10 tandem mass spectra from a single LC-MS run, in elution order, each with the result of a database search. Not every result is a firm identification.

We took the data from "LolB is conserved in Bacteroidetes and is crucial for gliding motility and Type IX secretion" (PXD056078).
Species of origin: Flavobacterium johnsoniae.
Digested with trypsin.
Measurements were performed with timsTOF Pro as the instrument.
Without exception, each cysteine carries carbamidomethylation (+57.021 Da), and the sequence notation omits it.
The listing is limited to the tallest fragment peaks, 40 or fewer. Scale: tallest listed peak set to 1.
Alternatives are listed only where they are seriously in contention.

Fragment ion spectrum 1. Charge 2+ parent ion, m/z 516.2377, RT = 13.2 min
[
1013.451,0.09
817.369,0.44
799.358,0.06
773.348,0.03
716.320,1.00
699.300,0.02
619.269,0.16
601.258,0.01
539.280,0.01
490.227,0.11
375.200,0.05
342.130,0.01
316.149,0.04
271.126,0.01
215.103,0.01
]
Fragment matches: y3 at 375.200, y4 at 490.227, y5 at 619.269, y6 at 716.320, y7 at 817.369, b2 at 215.103, b3 at 316.149, y5-18 at 601.258, y6-17 at 699.300, y7-18 at 799.358, internal PED at 342.130
Putative peptide: DVTPEDAER (almost certain)
Chemical formula: C41H66N12O19
Order not shown by the fragments: D1-V2, A7-R9

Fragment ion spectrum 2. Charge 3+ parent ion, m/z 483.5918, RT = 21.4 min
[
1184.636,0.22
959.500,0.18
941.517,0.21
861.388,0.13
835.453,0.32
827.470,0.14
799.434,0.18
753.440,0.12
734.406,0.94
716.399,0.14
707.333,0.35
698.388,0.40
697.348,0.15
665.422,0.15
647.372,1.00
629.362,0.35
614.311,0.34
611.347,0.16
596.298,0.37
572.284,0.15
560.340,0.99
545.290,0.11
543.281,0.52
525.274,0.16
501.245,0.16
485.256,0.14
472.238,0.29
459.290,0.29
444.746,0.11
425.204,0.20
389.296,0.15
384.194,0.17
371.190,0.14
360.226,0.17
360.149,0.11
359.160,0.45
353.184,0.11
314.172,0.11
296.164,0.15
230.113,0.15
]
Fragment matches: y3 at 360.226, y4 at 459.290, y5 at 560.340, y6 at 647.372, y7 at 734.406, y8 at 835.453, b2 at 230.113, b3 at 359.160, b4 at 472.238, b5 at 543.281, b6 at 614.311, y6-18 at 629.362, y7-18 at 716.399, y9-18^2 at 444.746, y10-18 at 959.500, b5-18 at 525.274, b6-18 at 596.298, b7-18 at 697.348, internal EIA at 314.172, internal QEI-18 at 353.184, internal QEI at 371.190
Putative peptide: TQEIAATSSTVNVK (almost certain)
Chemical formula: C60H105N17O24
Order not shown by the fragments: T1-Q2, N12-K14

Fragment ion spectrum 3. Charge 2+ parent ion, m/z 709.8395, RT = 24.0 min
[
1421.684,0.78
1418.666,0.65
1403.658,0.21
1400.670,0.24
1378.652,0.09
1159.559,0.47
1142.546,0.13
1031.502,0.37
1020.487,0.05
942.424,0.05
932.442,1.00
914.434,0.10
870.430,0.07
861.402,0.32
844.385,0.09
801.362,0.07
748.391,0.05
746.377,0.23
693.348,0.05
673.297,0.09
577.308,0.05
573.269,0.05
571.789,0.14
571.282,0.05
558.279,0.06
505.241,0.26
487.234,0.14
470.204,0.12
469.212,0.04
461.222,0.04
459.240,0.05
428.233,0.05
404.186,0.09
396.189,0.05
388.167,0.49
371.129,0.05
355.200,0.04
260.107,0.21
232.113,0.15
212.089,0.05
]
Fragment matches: y3 at 404.186, y4 at 505.241, y6 at 746.377, y7 at 861.402, y8 at 932.442, y9 at 1031.502, y10 at 1159.559, b2 at 260.107, b3 at 388.167, b4 at 487.234, b5 at 558.279, b6 at 673.297, b7 at 801.362, b8 at 914.434, y7-17 at 844.385, y10-17 at 1142.546, y10-18^2 at 571.282, b4-17 at 470.204, a2 at 232.113, a4 at 459.240, precursor at 1418.666
Putative peptide: CVQVADQLTDNR (almost certain)
Chemical formula: C56H95N19O22S
Order not shown by the fragments: C1-V2, D10-R12

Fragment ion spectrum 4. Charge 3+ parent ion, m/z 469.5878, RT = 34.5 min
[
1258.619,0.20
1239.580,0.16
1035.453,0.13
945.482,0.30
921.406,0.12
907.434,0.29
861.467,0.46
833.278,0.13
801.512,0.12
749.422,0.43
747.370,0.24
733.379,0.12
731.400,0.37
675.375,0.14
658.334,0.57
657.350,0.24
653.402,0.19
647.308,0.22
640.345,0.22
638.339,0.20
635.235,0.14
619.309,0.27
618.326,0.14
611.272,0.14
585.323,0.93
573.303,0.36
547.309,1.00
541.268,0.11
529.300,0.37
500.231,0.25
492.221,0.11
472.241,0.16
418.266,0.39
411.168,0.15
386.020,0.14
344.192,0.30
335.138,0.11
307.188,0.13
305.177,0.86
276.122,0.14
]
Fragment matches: y3 at 305.177, y4 at 418.266, y5 at 547.309, y6 at 675.375, b5 at 585.323, y5-18 at 529.300, y6-18 at 657.350, y6-17 at 658.334, y9-17 at 1035.453, y11-18^2 at 638.339, internal KIDD at 472.241
Putative peptide: IKIDDFQEITGK (highly likely)
Chemical formula: C63H103N15O21
Order not shown by the fragments: I1-D5, T10-K12

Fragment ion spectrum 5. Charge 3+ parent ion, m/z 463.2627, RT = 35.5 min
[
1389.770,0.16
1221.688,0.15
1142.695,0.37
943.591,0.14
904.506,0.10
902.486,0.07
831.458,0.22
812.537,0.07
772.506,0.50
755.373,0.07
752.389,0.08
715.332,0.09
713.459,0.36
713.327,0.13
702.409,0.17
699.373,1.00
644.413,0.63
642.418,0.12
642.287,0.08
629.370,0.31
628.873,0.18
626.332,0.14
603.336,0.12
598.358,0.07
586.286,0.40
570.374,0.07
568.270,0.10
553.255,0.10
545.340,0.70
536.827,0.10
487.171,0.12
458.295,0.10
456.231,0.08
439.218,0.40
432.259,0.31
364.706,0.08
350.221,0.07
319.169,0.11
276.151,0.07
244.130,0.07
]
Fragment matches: y4 at 432.259, y5 at 545.340, y6 at 644.413, y7 at 772.506, y11 at 1142.695, y12^2 at 628.873
Putative peptide: MNAEGIKVLISGR (almost certain)
Chemical formula: C59H106N18O18S
Order not shown by the fragments: A3-I6, I10-R13

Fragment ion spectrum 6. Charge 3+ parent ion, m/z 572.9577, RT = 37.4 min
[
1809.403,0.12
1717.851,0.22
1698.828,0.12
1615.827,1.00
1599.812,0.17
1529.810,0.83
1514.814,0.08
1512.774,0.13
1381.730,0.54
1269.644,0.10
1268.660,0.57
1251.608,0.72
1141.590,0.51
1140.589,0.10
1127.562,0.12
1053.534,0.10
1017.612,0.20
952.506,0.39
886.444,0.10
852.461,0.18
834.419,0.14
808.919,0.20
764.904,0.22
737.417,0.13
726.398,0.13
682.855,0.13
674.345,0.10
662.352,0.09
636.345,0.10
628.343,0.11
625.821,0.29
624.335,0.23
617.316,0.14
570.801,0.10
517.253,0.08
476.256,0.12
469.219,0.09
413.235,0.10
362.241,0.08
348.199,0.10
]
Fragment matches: y7 at 886.444
Putative peptide: KAMLANMACSLIEHK (about even)
Likely co-fragmented peptide: VSFLQSTTNLDFSKK, 3+, precursor 572.31. Ions: y3 at 362.241, y5 at 624.335, b6 at 662.352, y6 at 737.417, y8 at 952.506, y10 at 1140.589, y12 at 1381.730, y14 at 1615.827

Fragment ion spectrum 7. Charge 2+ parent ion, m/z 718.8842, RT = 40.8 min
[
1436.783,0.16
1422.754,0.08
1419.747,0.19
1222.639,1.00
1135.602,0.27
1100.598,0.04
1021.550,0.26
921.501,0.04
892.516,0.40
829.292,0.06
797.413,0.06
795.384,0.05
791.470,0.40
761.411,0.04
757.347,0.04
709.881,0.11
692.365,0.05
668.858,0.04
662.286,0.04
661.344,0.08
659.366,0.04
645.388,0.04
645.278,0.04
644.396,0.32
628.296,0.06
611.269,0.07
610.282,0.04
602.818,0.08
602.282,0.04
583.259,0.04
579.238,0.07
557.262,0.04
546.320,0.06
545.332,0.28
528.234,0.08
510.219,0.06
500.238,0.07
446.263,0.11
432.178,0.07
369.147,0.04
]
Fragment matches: y4 at 446.263, y5 at 545.332, y6 at 644.396, y7 at 791.470, y8 at 892.516, y10 at 1135.602, y11 at 1222.639, y11-18^2 at 602.818, b5-17 at 528.234, b6-18 at 628.296, precursor-18^2 at 709.881
Putative peptide: TISNETFVVDLAK (almost certain)
Chemical formula: C64H105N15O22
Order not shown by the fragments: T1-I2, N4-E5, D10-K13

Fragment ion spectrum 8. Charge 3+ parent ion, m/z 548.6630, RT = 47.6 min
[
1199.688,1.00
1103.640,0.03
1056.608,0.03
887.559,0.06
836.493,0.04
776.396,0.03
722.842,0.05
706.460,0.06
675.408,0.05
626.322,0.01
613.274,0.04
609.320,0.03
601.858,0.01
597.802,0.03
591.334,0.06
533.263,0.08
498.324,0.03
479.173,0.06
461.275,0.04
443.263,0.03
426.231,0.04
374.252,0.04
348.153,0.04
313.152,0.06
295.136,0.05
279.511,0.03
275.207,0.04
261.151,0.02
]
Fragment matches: y2 at 275.207, y4 at 461.275, y6 at 675.408, y8 at 887.559, y11 at 1199.688, y4-18 at 443.263, internal PSQ at 313.152
Putative peptide: AFLLPSQLVTIADKK (highly likely)
Chemical formula: C77H130N18O21
Order not shown by the fragments: A1-L4, P5-Q7, L8-V9, T10-I11, A12-D13

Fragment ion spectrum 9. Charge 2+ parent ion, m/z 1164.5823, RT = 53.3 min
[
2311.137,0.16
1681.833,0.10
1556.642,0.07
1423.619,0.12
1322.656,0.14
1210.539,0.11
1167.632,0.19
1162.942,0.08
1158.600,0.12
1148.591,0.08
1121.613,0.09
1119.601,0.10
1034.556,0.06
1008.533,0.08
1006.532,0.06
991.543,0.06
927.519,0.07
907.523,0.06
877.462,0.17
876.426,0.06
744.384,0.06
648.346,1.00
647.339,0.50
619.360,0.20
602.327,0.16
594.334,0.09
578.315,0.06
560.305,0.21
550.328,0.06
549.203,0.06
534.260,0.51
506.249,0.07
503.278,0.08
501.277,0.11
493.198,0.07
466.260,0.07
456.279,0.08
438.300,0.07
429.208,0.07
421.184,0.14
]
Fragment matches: y11 at 1322.656, y14 at 1681.833, b4 at 534.260, b5 at 647.339, b6 at 744.384, b8 at 1006.532, b9 at 1119.601
Putative peptide: YEQLLPYVLPYQNAENAFR (highly likely)
Chemical formula: C109H158N26O31
Order not shown by the fragments: Y1-L4, Y7-V8, P10-R19

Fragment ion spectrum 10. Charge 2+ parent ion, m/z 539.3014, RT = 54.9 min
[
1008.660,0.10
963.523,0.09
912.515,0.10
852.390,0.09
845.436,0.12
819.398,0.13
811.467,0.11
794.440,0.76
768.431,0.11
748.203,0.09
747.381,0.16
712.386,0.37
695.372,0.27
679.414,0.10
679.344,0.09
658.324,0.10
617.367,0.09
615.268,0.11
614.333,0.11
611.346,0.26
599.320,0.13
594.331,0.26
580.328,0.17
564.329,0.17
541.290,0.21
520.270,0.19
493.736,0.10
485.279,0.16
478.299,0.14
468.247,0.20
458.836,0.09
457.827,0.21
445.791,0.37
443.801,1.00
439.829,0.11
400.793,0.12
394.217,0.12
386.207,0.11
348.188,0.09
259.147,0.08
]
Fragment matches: b5 at 485.279, b7 at 712.386, b8 at 811.467, b9 at 912.515, y3-18 at 348.188, b5-17 at 468.247, b7-17 at 695.372, b8-17 at 794.440
Putative peptide: SIGLNLNVTF (highly likely)
Chemical formula: C49H80N12O15
Order not shown by the fragments: S1-N5, L6-N7